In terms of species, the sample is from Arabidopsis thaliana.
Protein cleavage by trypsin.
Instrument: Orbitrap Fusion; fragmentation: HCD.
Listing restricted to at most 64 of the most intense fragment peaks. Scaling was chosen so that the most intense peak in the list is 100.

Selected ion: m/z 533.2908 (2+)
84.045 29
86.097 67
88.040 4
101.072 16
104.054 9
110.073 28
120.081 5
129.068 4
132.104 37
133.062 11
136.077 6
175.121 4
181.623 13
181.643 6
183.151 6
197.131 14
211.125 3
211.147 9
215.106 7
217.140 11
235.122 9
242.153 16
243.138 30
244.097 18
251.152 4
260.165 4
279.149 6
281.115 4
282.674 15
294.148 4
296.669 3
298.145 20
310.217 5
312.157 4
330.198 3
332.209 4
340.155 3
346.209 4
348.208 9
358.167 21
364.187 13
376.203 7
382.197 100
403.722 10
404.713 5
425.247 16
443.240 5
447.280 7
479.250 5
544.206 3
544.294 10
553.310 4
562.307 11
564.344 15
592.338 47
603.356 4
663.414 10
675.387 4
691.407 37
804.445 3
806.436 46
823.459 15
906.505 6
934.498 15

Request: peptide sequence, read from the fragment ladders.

The precursor at m/z 533.2908 with charge 2+ has a neutral mass of 1064.567 Da.

b series, read from the N-terminus, starting from a proton (1.007):
b(n) 382.197: +381.190 = an unassigned stretch
b(n) 479.250: +97.053 = P
b(n) 592.338: +113.088 = L/I
b(n) 691.407: +99.069 = V
b(n) 806.436: +115.029 = D
b(n) 934.498: +128.062 = Q
The whole peptide (MH+ - H2O) lies 113.07 above the last b ion, matching L/I

Combined: [gap 381.190]PLVDQL. These steps give only the mass of each gap. Each L may be isoleucine.

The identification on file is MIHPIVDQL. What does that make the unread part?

MIH accounts for the 381.190 gap (calc. 381.183).
Peptide mass: 1064.569 Da (calculated).

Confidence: confident
Annotation: 382.197 is b3; 86.097 is immonium L/I; 592.338 is b5; 806.436 is b7; 691.407 is b6; 132.104 is y1; 243.138 is y2-NH3; 84.045 is immonium Q-NH3; 110.073 is immonium H; 358.167 is y3-NH3; 244.097 is DQ internal; 242.153 is y2-H2O; 425.247 is PIVD internal; 101.072 is immonium Q; 564.344 is a5; 934.498 is b8; 364.187 is b3-H2O; 217.140 is a2; 663.414 is a6; 403.722 is b7++; 104.054 is immonium M; 348.208 is IHP internal; 235.122 is HP internal; 211.147 is PI internal; 215.106 is VD internal; 447.280 is HPIV internal; 183.151 is PI-CO internal; 906.505 is a8; 479.250 is b4; 310.217 is PIV internal; 260.165 is y2; 88.040 is immonium D; 346.209 is b6++; 553.310 is PIVDQ internal; 296.669 is b5++; 804.445 is y7-NH3